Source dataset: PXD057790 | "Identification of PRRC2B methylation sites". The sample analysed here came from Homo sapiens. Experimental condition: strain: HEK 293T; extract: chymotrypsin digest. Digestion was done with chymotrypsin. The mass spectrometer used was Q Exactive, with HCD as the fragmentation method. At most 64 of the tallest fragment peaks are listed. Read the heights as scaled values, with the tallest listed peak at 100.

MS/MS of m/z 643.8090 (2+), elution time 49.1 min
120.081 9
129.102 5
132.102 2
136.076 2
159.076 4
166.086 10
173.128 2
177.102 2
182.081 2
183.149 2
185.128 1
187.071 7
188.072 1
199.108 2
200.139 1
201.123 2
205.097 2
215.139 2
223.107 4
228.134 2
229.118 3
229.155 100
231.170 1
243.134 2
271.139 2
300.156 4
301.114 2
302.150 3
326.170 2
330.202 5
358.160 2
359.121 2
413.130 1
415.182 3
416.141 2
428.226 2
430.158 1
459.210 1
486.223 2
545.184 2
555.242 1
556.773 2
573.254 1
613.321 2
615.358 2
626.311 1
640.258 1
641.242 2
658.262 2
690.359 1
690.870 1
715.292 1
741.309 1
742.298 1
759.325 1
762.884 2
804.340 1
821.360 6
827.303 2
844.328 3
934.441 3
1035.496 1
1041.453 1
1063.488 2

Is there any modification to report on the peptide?
No, nothing to report.

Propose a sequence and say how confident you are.
DALDANDELTPL (confidence 99%)

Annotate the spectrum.
y1 = 132.102, a2 = 159.076, internal AL = 185.128, b2 = 187.071, b2 M+1 = 188.072, internal TP = 199.108, internal LD-CO = 201.123, internal LT = 215.139, internal LD = 229.118, y2 = 229.155, internal EL = 243.134, b3 = 300.156, internal DAN = 301.114, y3 = 330.202, internal DEL = 358.160, internal NDE = 359.121, b4 = 415.182, internal DAND = 416.141, internal ANDE = 430.158, internal DELT = 459.210, b5 = 486.223, b7 = 715.292, b8-NH3 = 827.303, b8 = 844.328

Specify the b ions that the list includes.
b2, b3, b4, b5, b7 and b8.

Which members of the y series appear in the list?
y1, y2 and y3.